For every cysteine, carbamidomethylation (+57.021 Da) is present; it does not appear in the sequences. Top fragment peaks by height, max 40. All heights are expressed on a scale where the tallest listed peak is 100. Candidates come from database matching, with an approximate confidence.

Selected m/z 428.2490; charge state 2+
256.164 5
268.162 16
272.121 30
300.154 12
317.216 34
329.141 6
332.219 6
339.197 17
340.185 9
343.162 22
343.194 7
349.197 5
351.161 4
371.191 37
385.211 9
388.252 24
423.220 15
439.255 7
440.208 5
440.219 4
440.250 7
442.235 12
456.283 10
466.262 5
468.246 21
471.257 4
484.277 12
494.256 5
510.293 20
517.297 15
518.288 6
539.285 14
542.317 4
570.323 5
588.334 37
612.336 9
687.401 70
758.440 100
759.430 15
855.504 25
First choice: PAVAEALGK [0.99]
Elemental formula: C38H66N10O12
Error: -3.2 ppm
Explained intensity: 65%
Bonds covered: 6 of 8
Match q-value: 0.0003
Source protein: Alanine dehydrogenase (CCNA_03689, A0A0H3CC84)
Position in protein: 352-360
Species: Caulobacter vibrioides
Observed mass: 854.483 Da
Fragment ions: 268.162 (b3); 272.121 (int AEA); 300.154 (int VAE); 317.216 (y3); 339.197 (b4); 371.191 (int AVAE); 388.252 (y4); 440.250 (a5); 468.246 (b5); 517.297 (y5); 539.285 (b6); 570.323 (y6-H2O); 588.334 (y6); 687.401 (y7); 758.440 (y8)

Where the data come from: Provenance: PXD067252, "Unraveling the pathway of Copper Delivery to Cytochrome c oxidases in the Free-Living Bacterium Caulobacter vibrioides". Sample organism: Caulobacter vibrioides NA1000. Recorded for this sample: strain: NA1000; material: whole cells. Digestion was done with trypsin. Spectrometer: timsTOF Pro.